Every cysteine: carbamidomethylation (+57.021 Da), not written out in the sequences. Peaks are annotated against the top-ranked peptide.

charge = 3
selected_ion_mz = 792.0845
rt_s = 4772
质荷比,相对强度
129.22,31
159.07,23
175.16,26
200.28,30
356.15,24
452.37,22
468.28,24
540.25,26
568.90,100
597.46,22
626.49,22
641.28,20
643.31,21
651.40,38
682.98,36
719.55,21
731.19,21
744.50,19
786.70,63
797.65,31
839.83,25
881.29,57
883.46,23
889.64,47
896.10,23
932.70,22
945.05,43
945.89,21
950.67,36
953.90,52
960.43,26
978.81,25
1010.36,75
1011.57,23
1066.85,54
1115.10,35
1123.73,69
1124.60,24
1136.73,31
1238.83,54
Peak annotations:
175.16  y1 +R
651.40  y5
950.67  y8 +GNK
1136.73  y9 +W
568.90  y9++
626.49  y10++ +D
682.98  y11++ +L
797.65  y13++ +ND
889.64  y15++ +AL
953.90  y16++ +Q
1010.36  y17++ +I
1066.85  y18++ +I
356.15  b3 +KNI
597.46  b5 +IQ
1238.83  b11
978.81  b17++
452.37  b4-NH3
1123.73  b10 or y19++
159.07  immonium W
Possible peptides:
1. KNIIQALNDLDWGNKTMMIR | 0.99
Mods: none; Molecular formula: C103H172N30O30S2; Calculated mass: 2373.2297 Da; Error: +0.8 ppm; Explained intensity: 57%; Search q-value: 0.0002; Observed mass: 2373.232 Da; Residues whose order the peaks leave open: K1-N2, A6-L7, N8-D9, G13-K15, T16-M17, M18-I19

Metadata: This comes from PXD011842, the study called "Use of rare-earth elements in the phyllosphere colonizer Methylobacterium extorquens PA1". The analysed material came from Methylorubrum extorquens PA1. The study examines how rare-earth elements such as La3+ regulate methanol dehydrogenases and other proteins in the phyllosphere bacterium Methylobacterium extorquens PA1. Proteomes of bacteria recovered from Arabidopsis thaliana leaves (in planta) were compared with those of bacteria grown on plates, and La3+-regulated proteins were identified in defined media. The sample: strain: PA1; material: bacterial cells. Digest: trypsin. Acquisition details: instrument Orbitrap Fusion, fragmentation HCD. Expect fragment mass errors of up to 0.5 m/z.